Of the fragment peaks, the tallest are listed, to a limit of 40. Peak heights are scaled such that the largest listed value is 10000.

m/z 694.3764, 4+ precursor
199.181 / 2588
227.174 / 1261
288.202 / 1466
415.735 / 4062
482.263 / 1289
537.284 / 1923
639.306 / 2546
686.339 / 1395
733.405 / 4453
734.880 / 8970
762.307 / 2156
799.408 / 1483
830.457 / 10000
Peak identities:
537.284,y5+
733.405,y7+ +PV
830.457,y8+ +P
415.735,y8++
734.880,y14++
227.174,b2+ +LL
799.408,b8+
199.181,a2+
639.306,internal PPTSQQ
Sequence: LLEGSLGEPTPVLPPTSQQPPVGAPHR
Estimated confidence: 0.60
Alternative assignments: other [0.40]
Precursor neutral mass: 2773.476 Da

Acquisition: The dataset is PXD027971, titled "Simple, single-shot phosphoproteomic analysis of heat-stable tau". Organisms in this study: Macaca mulatta and Rattus norvegicus. Recorded for this sample: material: dorsolateral prefrontal cortex; time: 7 years of age; age group: young; extract: heat-stable fraction, total lysate (unenriched). Digestion of the proteins employed trypsin. The peptides were measured on Q Exactive.